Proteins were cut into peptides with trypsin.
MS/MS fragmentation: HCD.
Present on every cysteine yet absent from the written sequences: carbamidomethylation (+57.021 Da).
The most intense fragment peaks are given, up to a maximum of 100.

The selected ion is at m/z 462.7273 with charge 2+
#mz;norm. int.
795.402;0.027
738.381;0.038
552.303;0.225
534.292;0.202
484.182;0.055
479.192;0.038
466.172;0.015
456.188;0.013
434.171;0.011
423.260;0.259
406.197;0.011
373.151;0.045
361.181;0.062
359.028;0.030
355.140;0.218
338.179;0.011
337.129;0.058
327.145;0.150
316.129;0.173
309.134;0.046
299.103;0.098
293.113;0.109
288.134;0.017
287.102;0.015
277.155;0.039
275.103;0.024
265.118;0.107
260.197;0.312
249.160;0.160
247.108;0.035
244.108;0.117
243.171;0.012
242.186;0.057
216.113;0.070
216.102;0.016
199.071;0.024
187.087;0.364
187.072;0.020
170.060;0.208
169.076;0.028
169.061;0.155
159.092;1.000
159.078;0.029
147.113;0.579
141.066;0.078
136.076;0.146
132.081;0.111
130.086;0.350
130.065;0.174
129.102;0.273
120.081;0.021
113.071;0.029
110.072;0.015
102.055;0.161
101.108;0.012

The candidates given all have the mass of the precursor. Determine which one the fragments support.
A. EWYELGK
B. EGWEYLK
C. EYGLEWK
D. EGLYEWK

Option B. Number of matched b and y ions: 4 for A, 8 for B, 3 for C and 4 for D.

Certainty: 99%
Fragment annotation:
| m/z | ion |
|---|---|
| 147.113 | y1+ |
| 260.197 | y2+ |
| 423.260 | y3+ |
| 552.303 | y4+ |
| 738.381 | y5+ |
| 795.402 | y6+ |
| 187.072 | b2+ |
| 373.151 | b3+ |
| 129.102 | y1-H2O+ |
| 130.086 | y1-NH3+ |
| 242.186 | y2-H2O+ |
| 243.171 | y2-NH3+ |
| 534.292 | y4-H2O+ |
| 361.181 | y5-NH3++ |
| 169.061 | b2-H2O+ |
| 355.140 | b3-H2O+ |
| 484.182 | b4-H2O+ |
| 102.055 | a1+ |
| 159.078 | a2+ |
| 216.113 | internal-GW-CO |
| 244.108 | internal-GW |
| 249.160 | internal-YL-CO |
| 265.118 | internal-EY-CO |
| 275.103 | internal-EY-H2O |
| 277.155 | internal-YL |
| 288.134 | internal-WE-CO |
| 293.113 | internal-EY |
| 316.129 | internal-WE |
| 406.197 | internal-EYL |
| 479.192 | internal-WEY |
| 101.108 | immonium K |
| 136.076 | immonium Y |
| 159.092 | immonium W |